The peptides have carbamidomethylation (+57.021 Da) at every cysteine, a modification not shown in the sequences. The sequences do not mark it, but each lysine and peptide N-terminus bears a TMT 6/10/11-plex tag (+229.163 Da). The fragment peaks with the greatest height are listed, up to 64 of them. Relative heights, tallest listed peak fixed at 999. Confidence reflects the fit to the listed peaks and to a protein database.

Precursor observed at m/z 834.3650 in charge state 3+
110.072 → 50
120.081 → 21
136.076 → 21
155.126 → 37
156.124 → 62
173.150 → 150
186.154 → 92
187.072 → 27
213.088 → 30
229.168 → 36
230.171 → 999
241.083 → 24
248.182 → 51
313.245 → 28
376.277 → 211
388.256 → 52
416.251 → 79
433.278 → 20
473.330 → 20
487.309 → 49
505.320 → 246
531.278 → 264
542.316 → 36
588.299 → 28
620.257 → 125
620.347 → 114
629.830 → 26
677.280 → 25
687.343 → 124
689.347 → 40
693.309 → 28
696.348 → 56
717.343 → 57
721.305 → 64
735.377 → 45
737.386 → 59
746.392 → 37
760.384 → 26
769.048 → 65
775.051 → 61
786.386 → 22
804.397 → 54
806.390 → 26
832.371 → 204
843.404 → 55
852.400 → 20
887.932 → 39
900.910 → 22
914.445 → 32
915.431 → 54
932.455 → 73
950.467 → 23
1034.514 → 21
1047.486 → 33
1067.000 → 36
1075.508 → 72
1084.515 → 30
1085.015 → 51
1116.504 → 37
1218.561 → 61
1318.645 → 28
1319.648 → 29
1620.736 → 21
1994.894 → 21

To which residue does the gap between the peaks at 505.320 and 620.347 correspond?
Taking the difference yields 115.027, in agreement with aspartate (D), residue mass 115.027.

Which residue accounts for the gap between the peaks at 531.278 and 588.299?
Observed 57.021, residue mass 57.021, matched to glycine (G).

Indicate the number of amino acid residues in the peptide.
14 amino acid residues.

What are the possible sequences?
WDGEDKS[+79.9663]DQS[+79.9663]DDEK
Conf.: almost certain

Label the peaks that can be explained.
230.171  whole tag
531.278  b2
505.320  y2
376.277  y1
832.371  b5
687.343  b8-H3PO4^2+
620.347  y3
416.251  b1
932.455  y6-H3PO4
717.343  b4
804.397  y5-H3PO4
388.256  a1
487.309  y2-H2O
735.377  y4
689.347  a4
1047.486  y7-H3PO4
588.299  b3
629.830  b7-H3PO4^2+

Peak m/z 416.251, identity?
The peak at m/z 416.251 is b1: the first residue (W), charge 1+.

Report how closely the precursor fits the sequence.
The theoretical value, m/z 834.3624, yields a relative error of +3.2 ppm.

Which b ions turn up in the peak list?
b1, b2, b3, b4 and b5.